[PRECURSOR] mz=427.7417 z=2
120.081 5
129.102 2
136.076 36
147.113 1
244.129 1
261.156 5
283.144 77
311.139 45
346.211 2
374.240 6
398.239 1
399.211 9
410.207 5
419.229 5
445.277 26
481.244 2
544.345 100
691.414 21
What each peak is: 147.113 is y1 +K, 261.156 is y2 +N, 374.240 is y3 +L, 445.277 is y4 +A, 544.345 is y5 +V, 691.414 is y6 +F, 346.211 is y6^2+, 311.139 is b2 +YF, 410.207 is b3 +V, 481.244 is b4 +A, 129.102 is y1-H2O, 244.129 is y2-NH3, 283.144 is a2, 419.229 is parent-NH3^2+, 398.239 is int. VALN, 120.081 is F immonium, 136.076 is Y immonium
Candidates:
#1 YFVALNK (prob. 0.99)
Elemental formula: C42H63N9O10; Mass error: -1.1 ppm; Intensity explained: 97%; Precursor neutral mass: 853.469 Da; Order taken from the database: none

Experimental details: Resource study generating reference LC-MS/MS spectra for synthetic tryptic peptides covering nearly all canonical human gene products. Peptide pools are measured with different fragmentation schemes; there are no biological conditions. Conditions of this sample: run type: standard. Fragmentation | HCD. The sample consists of synthetic peptides.